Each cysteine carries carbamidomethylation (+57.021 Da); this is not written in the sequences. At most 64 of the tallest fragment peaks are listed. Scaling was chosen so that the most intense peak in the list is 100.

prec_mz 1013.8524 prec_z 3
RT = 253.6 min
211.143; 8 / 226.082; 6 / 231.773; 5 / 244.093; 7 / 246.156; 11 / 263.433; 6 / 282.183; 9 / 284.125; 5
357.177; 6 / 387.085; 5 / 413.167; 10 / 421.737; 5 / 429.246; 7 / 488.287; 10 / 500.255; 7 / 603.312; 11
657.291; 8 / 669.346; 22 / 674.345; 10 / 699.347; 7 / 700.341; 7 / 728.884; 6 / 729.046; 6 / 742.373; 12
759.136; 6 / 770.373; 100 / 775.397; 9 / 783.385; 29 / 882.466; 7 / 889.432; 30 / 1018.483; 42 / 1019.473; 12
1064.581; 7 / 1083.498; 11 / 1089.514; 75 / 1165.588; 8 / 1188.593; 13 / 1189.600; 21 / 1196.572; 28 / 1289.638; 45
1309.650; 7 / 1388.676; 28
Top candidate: APDEPFIPTDLIENVVTVAENTADELAR, probability 90%
PTMs: none | Molecular formula: C133H211N33O48 | Calculated monoisotopic mass: 3038.5084 Da | Mass error: +8.9 ppm | Protein: Afadin (AFDN, P55196) | Measured neutral mass: 3038.535 Da
Ions assigned: y2+ (246.16); y4+ (488.29); y5+ (603.31); y6+ (674.35); y7+ (775.40); y8+ (889.43); y9+ (1018.48); y10+ (1089.51); y11+ (1188.59); y12+ (1289.64); y13+ (1388.68); b3+ (284.13); b4+ (413.17); b6+ (657.29); b7+ (770.37); b10+ (1083.50); b11+ (1196.57); b12+ (1309.65); a7+ (742.37); int(IP) (211.14); int(EN-H2O) (226.08); int(EN) (244.09); int(IEN) (357.18); int(PTDLIE) (669.35)

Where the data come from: The sample was sourced from Homo sapiens. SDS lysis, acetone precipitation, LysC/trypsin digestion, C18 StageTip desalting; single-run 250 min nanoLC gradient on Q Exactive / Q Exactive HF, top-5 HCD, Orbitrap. Experimental condition: material: cell line; strain: COV318. Precursor fragmentation: HCD.